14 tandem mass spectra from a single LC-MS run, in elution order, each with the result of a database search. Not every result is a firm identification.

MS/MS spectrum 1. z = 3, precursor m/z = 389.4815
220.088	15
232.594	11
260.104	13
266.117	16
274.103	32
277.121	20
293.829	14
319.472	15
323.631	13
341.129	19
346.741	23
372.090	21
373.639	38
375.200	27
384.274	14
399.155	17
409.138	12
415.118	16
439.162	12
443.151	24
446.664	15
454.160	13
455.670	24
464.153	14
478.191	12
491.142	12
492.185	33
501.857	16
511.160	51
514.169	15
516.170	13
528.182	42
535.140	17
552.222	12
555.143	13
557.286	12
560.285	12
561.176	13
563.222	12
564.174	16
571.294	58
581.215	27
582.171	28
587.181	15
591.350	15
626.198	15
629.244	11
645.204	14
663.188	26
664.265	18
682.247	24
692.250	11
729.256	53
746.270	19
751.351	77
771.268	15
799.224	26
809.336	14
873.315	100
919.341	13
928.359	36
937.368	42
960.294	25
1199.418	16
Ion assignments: no ion series assigned
First choice: no reliable match
Measured neutral mass: 1165.423 Da

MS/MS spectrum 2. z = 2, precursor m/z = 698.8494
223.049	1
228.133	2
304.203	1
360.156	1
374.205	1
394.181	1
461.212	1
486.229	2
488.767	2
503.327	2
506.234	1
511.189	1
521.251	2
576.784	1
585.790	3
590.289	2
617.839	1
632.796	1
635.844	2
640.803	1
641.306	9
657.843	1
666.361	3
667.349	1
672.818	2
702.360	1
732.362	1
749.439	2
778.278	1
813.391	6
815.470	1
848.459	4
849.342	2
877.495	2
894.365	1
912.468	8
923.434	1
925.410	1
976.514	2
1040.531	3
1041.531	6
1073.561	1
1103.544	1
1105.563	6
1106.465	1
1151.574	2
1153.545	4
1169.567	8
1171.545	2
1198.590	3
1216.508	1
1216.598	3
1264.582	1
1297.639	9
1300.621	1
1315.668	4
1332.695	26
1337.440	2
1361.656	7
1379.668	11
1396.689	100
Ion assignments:
ion	m/z
b2	228.13
y4	503.33
y9-NH3^2+	576.78
y10-NH3^2+	640.80
y5	666.36
y6	813.39
b7	894.37
y7	912.47
y8	1040.53
y9-CH4SO	1105.56
y9-H2O	1151.57
y9	1169.57
y10	1297.64
precursor	1396.69
First choice: VQEQVM[Oxidation]M[Dioxidation]TVKR [highly likely, 90%]
Modifications: oxidation on M6 and dioxidation on M7; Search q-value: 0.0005; Measured neutral mass: 1395.684 Da

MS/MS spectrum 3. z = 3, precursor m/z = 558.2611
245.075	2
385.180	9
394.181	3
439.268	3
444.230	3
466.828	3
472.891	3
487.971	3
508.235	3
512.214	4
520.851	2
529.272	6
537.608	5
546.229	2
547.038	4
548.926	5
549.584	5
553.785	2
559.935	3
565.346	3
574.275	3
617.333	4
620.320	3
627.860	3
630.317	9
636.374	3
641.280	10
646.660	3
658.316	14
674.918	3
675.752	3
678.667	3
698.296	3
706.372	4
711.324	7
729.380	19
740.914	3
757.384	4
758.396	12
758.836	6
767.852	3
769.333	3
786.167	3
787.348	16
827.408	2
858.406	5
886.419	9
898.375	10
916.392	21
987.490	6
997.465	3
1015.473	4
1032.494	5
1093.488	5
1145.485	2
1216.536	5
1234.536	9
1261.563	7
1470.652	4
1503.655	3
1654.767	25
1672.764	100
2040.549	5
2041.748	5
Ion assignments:
ion	m/z
y5^2+	394.18
b8^2+	508.24
b4	529.27
a5	630.32
b5	658.32
b6	757.38
y11^2+	758.84
y5-H2O	769.33
y5	787.35
b7	886.42
y6-H2O	898.38
y6	916.39
b8-H2O	997.47
b8	1015.47
precursor	1672.76
First choice: RKEDEVEEW[Dioxidation]QHR [highly likely, 85%]
Modifications: dioxidation on W9; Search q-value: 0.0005; Measured neutral mass: 1671.761 Da

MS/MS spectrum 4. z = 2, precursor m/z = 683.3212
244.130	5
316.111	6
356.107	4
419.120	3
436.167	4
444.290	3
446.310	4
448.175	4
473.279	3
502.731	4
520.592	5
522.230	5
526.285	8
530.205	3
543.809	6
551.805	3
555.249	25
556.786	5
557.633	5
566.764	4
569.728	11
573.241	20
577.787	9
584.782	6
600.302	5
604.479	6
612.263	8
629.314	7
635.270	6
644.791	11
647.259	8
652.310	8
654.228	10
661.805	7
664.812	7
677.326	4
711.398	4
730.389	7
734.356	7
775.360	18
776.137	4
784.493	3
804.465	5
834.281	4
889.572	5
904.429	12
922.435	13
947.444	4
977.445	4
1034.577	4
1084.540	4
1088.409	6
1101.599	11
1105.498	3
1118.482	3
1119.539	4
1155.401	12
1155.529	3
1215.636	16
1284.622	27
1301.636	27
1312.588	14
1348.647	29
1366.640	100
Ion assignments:
ion	m/z
b3	316.11
y4	444.29
b5-H2O	555.25
b5	573.24
y7-H2O	904.43
y7	922.44
b9	1118.48
b10-CH4SO	1155.53
First choice: AEDKEW[Oxidation]M[Oxidation]PVTK [less likely, 35%]
Measured neutral mass: 1364.628 Da

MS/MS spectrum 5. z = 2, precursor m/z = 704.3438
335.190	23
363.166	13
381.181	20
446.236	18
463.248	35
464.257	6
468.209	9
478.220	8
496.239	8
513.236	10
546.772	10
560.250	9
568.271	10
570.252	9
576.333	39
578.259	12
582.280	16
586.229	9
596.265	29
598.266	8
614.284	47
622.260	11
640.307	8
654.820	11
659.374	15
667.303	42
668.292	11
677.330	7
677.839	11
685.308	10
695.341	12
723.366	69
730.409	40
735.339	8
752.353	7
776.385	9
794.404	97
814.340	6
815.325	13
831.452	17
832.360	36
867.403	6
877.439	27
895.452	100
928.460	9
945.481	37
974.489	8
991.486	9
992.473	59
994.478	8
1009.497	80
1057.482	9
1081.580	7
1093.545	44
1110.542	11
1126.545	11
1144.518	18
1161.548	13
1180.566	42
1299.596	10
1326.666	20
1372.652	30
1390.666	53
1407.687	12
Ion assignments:
ion	m/z
y3	335.19
b4-H2O	381.18
y4	463.25
y9-H2O^2+	496.24
b5	513.24
y10-H2O^2+	546.77
y5	576.33
b6-H2O	596.27
b6	614.28
y6-CH4SO	659.37
b7-H2O	667.30
b7-NH3	668.29
b7	685.31
precursor-H2O^2+	695.34
y6	723.37
y7-CH4SO	730.41
y7-H2O	776.39
y7	794.40
b8-H2O	814.34
b8-NH3	815.33
y8-CH4SO	831.45
b8	832.36
y8-H2O	877.44
y8	895.45
y9-H2O	991.49
y9-NH3	992.47
y9	1009.50
y10	1110.54
y11-H2O	1161.55
First choice: EVS[Dehydrated]TNTAM[Oxidation]IQTSK [about even, 60%]; alternatively EVST[Dehydrated]NTAM[Oxidation]IQTSK [less likely, 20%]; alternatively E[Dehydrated]VSTNTAM[Oxidation]IQTSK [less likely, 5%]
Positional isomers that this scan does not fully resolve.
Measured neutral mass: 1406.673 Da

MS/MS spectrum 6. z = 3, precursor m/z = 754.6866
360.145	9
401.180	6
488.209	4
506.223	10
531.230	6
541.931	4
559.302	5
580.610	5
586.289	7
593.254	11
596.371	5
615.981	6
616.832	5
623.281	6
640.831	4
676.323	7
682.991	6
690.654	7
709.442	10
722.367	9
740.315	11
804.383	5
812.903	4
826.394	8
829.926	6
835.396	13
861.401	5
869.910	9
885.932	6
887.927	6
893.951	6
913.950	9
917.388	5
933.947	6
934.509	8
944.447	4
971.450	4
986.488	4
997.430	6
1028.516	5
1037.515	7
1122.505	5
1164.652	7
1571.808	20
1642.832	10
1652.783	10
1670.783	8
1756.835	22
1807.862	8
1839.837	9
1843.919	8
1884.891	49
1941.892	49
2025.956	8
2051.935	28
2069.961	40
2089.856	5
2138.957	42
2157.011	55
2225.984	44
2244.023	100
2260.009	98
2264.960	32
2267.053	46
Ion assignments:
ion	m/z
y4-H2O	360.15
internal SQGQ	401.18
y5-H2O	488.21
y5	506.22
y6	593.25
b6	709.44
y7	740.32
b14-H2O^2+	826.39
b15-H3PO4^2+	829.93
b14^2+	835.40
b15-H2O^2+	869.91
b16-H3PO4^2+	893.95
b16-H2O^2+	933.95
b17^2+	971.45
b18-H3PO4^2+	986.49
b10-NH3	1164.65
b14-H3PO4	1571.81
b14-NH3	1652.78
b15	1756.84
b17-H3PO4	1843.92
b16	1884.89
b17	1941.89
b18-H2O	2051.94
b18	2069.96
b19-H2O	2138.96
b19	2157.01
First choice: QTRPILKEQSSS[Phospho]SFSQGQSS [less likely, 20%]; alternatively QTRPILKEQSS[Phospho]SSFSQGQSS [less likely, 15%]; alternatively QTRPILKEQSSSS[Phospho]FSQGQSS [less likely, 15%]
Positional isomers that this scan does not fully resolve.
Measured neutral mass: 2261.038 Da

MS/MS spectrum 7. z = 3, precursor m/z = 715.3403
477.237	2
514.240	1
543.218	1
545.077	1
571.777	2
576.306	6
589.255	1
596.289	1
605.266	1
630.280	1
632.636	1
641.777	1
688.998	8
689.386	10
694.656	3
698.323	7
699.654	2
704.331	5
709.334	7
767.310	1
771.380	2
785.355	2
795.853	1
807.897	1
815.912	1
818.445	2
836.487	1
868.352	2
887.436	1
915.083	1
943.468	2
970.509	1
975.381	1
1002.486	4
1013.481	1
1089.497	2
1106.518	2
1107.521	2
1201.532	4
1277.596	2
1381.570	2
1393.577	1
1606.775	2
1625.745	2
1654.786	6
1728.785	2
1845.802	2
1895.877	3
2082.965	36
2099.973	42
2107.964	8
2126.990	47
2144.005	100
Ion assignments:
ion	m/z
y4	477.24
y5	576.31
y6	689.39
b6-NH3	698.32
precursor-H2O^3+	709.33
b8	943.47
y11	1201.53
y17-H2O	1895.88
First choice: TEELNKEVASNSELVQSSR plus an aluminium ion in place of three protons (+23.958 Da), site not determined [about even, 40%]
Measured neutral mass: 2142.999 Da

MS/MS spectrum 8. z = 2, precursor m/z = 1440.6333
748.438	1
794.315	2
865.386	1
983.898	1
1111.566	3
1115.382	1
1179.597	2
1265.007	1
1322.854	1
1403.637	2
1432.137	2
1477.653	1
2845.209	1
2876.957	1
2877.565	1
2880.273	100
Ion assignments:
ion	m/z
b6	794.32
y9	865.39
y15	1403.64
precursor-NH3^2+	1432.14
b13	1477.65
precursor	2880.27
First choice: W[Dioxidation]M[Oxidation]QVSNPEAGETVPGGQAQTGASTESGR [less likely, 35%]
Measured neutral mass: 2879.252 Da

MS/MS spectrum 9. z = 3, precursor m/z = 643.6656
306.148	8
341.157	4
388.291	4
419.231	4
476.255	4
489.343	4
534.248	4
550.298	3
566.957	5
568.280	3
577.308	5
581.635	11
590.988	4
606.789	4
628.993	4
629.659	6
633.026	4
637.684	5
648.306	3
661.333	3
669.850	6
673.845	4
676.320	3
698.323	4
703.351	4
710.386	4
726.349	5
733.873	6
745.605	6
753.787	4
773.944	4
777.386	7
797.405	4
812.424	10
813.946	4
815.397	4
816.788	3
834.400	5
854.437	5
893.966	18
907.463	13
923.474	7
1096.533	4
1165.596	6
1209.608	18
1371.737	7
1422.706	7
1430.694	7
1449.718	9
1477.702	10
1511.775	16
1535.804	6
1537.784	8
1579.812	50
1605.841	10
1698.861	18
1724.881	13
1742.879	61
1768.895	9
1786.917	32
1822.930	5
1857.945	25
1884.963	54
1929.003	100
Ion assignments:
ion	m/z
b3	306.15
y3	388.29
b4	419.23
y4	489.34
b6	676.32
b7	777.39
y14^2+	812.42
b8	834.40
y15^2+	893.97
y14-H2O	1605.84
y15-H2O	1768.90
y15	1786.92
y16	1857.95
precursor	1929.00
First choice: AAYLQETGKPLDETLKK + an aluminium ion in place of three protons (+23.958 Da) (site open) [highly likely, 90%]
Measured neutral mass: 1927.975 Da

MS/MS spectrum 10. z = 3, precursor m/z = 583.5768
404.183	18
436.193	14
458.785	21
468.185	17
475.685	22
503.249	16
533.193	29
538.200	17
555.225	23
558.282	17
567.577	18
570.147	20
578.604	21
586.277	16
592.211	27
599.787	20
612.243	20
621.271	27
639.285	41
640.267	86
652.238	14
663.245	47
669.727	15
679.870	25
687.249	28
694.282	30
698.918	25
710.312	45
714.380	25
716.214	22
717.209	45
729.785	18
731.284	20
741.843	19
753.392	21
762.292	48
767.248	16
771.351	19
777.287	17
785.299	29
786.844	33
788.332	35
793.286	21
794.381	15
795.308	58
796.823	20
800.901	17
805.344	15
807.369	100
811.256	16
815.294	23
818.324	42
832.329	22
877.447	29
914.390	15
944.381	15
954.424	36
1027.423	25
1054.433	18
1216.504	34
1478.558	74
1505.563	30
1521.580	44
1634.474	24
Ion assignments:
ion	m/z
y7^2+	404.18
y5-H2O	621.27
y5	639.29
b6-NH3	663.25
y6	710.31
b7-H2O	777.29
b7	795.31
y7	807.37
y14^2+	818.32
y8	954.42
y13-NH3	1505.56
First choice: ILDQGEDFPASEM[Oxidation]TR and an aluminium ion in place of three protons (+23.958 Da), position not fixed by the fragments [about even, 40%]
Measured neutral mass: 1747.709 Da

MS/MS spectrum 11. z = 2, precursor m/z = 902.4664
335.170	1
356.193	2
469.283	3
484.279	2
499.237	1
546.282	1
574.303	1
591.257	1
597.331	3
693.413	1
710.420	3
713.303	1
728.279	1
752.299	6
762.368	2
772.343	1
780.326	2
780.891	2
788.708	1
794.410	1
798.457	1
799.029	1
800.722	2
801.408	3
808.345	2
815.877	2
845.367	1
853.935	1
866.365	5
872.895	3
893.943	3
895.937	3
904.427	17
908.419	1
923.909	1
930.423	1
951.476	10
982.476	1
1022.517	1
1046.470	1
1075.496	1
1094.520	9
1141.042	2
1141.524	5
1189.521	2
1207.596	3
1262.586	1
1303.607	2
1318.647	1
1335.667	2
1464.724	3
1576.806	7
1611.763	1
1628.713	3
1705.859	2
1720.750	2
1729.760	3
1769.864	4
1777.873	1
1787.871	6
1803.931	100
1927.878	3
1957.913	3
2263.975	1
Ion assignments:
ion	m/z
b3	356.19
b4	469.28
y5	546.28
b5	597.33
b6	710.42
precursor-NH3^2+	893.94
y8	908.42
y10	1094.52
y11	1207.60
y12-NH3	1318.65
y12	1335.67
y14	1576.81
precursor	1803.93
First choice: VQQLQISVD[Dehydrated]QHGDNLK [less likely, 25%]; alternatively VQQLQIS[Dehydrated]VDQHGDNLK [less likely, 5%]
Positional isomers that this scan does not fully resolve.
Measured neutral mass: 1802.918 Da

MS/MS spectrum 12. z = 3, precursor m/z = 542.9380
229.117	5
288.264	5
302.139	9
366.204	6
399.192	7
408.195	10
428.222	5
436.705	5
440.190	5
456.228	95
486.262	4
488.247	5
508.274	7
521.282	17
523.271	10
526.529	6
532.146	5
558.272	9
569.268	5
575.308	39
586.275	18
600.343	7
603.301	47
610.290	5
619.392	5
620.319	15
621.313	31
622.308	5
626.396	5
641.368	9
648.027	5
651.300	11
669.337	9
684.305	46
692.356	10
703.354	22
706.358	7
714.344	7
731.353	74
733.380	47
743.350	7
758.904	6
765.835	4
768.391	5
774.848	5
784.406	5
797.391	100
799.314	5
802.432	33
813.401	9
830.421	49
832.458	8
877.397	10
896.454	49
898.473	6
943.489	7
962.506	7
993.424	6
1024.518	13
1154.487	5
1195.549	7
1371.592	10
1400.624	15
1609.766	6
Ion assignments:
ion	m/z
y6^2+	399.19
y3	408.20
b4	456.23
y4	521.28
a5	575.31
b5-NH3	586.28
b5	603.30
y5	684.31
b6-NH3	714.34
b6	731.35
y6	797.39
a7	802.43
b7-NH3	813.40
b7	830.42
y7-CH4SO	832.46
y7	896.45
y8	1024.52
First choice: RGQNFQVLM[Dioxidation]IM[Oxidation]NK [highly likely, 90%]
Modifications: dioxidation on M9 and oxidation on M11; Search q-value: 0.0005; Measured neutral mass: 1625.792 Da

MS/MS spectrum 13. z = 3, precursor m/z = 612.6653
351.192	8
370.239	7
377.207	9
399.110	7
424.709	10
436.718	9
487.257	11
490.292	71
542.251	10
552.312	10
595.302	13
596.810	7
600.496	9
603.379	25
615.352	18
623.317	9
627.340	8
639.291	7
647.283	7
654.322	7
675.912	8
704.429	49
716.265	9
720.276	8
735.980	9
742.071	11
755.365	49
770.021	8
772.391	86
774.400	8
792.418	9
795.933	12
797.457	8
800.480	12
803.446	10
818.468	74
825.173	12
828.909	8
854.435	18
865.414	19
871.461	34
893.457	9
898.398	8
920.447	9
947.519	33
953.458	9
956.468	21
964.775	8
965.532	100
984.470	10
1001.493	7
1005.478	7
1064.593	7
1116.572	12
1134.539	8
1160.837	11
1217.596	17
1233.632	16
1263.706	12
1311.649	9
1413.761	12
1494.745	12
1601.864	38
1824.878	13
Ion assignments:
ion	m/z
y3	377.21
y4	490.29
b5-NH3	542.25
y5	603.38
y6	704.43
b7-NH3	755.37
b7	772.39
y7	818.47
b8-NH3	854.44
b8	871.46
y8-H2O	947.52
y8	965.53
b9-NH3	1001.49
y9	1064.59
b11	1233.63
First choice: R[Deamidated]KGTDVNVFNTILTTR [more likely than not, 80%]
Measured neutral mass: 1834.974 Da

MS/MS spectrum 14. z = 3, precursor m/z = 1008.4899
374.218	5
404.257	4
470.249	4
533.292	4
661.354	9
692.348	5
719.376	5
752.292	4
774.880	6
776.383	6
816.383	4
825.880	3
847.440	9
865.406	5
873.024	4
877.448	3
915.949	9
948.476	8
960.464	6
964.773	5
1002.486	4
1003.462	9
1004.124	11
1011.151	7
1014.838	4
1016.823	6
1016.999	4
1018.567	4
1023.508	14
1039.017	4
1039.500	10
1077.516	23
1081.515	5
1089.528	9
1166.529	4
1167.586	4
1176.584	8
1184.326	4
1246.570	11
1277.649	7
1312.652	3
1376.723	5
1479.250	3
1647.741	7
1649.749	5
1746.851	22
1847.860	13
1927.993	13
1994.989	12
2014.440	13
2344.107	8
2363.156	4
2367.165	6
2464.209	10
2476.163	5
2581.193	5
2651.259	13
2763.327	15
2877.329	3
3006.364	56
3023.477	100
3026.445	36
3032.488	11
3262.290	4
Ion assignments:
ion	m/z
b3	374.22
y4	404.26
y5	533.29
y6	661.35
y7	847.44
b15-NH3^2+	865.41
b16-NH3^2+	915.95
y8	948.48
b9	960.46
precursor-H2O^3+	1002.49
y17-H2O^2+	1023.51
y9	1077.52
y10	1176.58
y11	1277.65
y12	1376.72
b14	1647.74
b15	1746.85
b16	1847.86
b20	2363.16
y21	2464.21
y24	2763.33
b25	2877.33
precursor	3023.48
First choice: M[Oxidation]LLADQGQSW[Oxidation]KEEVVTVETWQEGSLK [more likely than not, 65%]
Measured neutral mass: 3022.448 Da

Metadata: Species sampled: Homo sapiens. Biopsies lysed in HEN buffer with NBF-Cl; persulfidated proteins enriched (dimedone-based switch) or total proteome after methanol/chloroform precipitation; trypsin digestion, HLB desalting; nanoLC C18 gradient, timsTOF Pro 2 PASEF DDA; PEAKS Online. Experimental condition: material: esophageal biopsy. Digestion of the proteins employed trypsin. Recorded on timsTOF Pro 2.